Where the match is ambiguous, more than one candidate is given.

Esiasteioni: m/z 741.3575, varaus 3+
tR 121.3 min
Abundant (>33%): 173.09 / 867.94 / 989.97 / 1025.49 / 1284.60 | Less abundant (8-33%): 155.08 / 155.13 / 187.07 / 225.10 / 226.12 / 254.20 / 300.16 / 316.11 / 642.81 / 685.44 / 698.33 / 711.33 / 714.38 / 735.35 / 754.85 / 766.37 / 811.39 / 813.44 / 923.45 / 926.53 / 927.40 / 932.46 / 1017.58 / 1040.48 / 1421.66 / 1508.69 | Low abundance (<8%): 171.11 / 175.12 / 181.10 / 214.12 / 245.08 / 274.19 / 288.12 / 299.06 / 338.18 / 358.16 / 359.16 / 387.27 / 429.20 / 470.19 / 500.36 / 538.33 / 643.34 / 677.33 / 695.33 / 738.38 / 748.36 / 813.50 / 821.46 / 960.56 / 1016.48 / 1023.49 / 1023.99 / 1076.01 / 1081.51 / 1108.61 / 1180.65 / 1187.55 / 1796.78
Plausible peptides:
1) ATADELLSHPFLNDC(+125.05)SEVK(+8.01) (99%)
PTMs: N-ethylmaleimide on C15 and a heavy SILAC label on K19; Elemental formula: C90[13C]6H148N22[15N]2O34S; Precursor error: +2.4 ppm; Intensity explained: 75%; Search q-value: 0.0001; Species: Drosophila melanogaster; Precursor neutral mass: 2221.051 Da; Residues the ladder does not order: N13-D14, C15-E17
Annotation:
ion	m/z
y17^2	1025.49
y10	1284.60
y16^2	989.97
b2	173.09
y14^2	867.94
b2-H2O	155.08
y13^2	811.39
y15^2	932.46
b3-H2O	226.12
y12^2	754.85
y2	254.20
internal SH	225.10
y11^2	711.33
y5	698.33
internal ADE	316.11
y10^2	642.81
y1	155.13
y7	927.40
y8	1040.48
y15-H2O^2	923.45
precursor-H2O^3	735.35
y12	1508.69
y11	1421.66
internal AD	187.07
y18^2	1076.01
internal ADEL	429.20
internal DE	245.08
y17-H2O^2	1016.48
internal DEL	358.16
b4	359.16
internal TAD	288.12
y9	1187.55
internal LSH	338.18
b5-H2O	470.19

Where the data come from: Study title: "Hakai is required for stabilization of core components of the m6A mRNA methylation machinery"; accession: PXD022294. Taxonomy: Drosophila melanogaster. enzyme=trypsin. Measured on Q Exactive Plus (HCD).